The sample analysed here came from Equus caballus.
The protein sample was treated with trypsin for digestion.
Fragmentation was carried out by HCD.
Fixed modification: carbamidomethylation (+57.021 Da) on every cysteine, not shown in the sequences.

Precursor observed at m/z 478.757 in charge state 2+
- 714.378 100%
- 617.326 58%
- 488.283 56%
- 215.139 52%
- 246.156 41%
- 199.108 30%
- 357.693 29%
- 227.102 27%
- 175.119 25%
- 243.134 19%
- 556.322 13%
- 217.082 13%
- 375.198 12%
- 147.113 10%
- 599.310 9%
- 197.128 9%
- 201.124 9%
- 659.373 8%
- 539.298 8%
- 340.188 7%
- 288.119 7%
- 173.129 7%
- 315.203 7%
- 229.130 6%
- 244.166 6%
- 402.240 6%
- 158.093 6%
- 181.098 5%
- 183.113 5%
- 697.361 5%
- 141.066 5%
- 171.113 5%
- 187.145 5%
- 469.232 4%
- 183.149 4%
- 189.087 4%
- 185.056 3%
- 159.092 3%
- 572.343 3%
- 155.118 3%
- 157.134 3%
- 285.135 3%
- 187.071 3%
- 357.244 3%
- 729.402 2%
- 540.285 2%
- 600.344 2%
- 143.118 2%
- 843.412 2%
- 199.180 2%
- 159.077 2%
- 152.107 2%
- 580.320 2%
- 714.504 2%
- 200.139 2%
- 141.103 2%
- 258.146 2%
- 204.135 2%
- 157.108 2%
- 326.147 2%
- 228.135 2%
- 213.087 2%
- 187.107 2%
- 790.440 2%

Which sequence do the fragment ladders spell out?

The precursor is at m/z 478.757, its charge is 2+, and its neutral mass is 955.499 Da.

y ions read from the C-terminal end; the starting point is water plus a proton (19.018):
y1 175.119: +156.101 = R
y2 246.156: +71.037 = A
y3 375.198: +129.042 = E
y4 488.283: +113.085 = L/I
y5 617.326: +129.043 = E
y6 714.378: +97.052 = P
Last y -> MH+ (whole peptide): 242.13 = tentatively E + L/I, or K + N, order unknown

b ions, from the N-terminus, starting at a proton (1.007):
b2 243.134: +242.127 = tentatively E + L/I, or K + N, order unknown
b3 340.188: +97.054 = P
b4 469.232: +129.044 = E

That gives [gap 242.127]PELEAR; these steps do not settle the rest. Any L could be I.

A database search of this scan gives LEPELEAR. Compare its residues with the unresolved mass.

Gap 242.127 -> LE (242.127)
Calculated mass 955.497 Da; observed 955.499 Da.

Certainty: near certain
Annotated peaks:
ion	m/z
y1-H2O	157.108
y1-NH3	158.093
y1	175.119
int(EP-CO)	199.108
a2	215.139
int(EP)	227.102
y2-NH3	229.130
b2	243.134
y2	246.156
b3	340.188
y6++	357.693
y3	375.198
b4	469.232
y4	488.283
y5-H2O	599.310
y5	617.326
y6	714.378